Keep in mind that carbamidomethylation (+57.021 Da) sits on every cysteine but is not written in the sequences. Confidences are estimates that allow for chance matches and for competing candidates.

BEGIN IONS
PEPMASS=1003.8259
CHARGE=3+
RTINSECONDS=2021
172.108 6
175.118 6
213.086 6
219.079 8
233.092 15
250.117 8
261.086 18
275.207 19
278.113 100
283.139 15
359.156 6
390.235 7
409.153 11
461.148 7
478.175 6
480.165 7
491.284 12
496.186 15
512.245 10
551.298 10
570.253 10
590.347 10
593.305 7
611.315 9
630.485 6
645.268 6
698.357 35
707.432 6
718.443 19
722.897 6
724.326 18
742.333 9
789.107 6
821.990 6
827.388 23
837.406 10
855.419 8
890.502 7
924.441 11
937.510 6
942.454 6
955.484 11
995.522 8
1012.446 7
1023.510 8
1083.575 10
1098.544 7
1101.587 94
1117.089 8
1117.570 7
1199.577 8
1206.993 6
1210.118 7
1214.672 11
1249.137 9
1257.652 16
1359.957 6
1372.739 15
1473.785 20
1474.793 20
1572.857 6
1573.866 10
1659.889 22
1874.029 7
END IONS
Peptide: YNMSPGQGTEATISVTGTLPNGDKVTDKK (99%)
Monoisotopic mass: 3008.4761 Da; Precursor mass error: -6.7 ppm; Intensity explained: 64%; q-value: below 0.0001; Protein: GldM (gldM, A5FIT0); Residues: 372-400; Species: Flavobacterium johnsoniae
Peaks accounted for: 219.079 -> int MS, 250.117 -> a2, 261.086 -> b2-NH3, 275.207 -> y2, 278.113 -> b2, 283.139 -> int PGQ, 359.156 -> int GTEA, 390.235 -> y3, 409.153 -> b3, 478.175 -> b4-H2O, 491.284 -> y4, 496.186 -> b4, 512.245 -> int PNGDK, 551.298 -> y10++, 570.253 -> int PGQGTE, 590.347 -> y5, 611.315 -> int PNGDKV, 718.443 -> y6, 937.510 -> y18++, 1083.575 -> y10-H2O, 1101.587 -> y10, 1214.672 -> y11, 1249.137 -> y25-NH3++, 1257.652 -> y25++, 1372.739 -> y13, 1473.785 -> y14, 1474.793 -> y14 isotope, 1572.857 -> y15, 1573.866 -> y15 isotope, 1659.889 -> y16, 1874.029 -> y18

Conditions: The sample was sourced from Flavobacterium johnsoniae UW101. Sample details: strain: UW101; extract: SDS-PAGE gel bands, trypsin digest. The proteins were cleaved with trypsin. MS instrument: Orbitrap Fusion Lumos.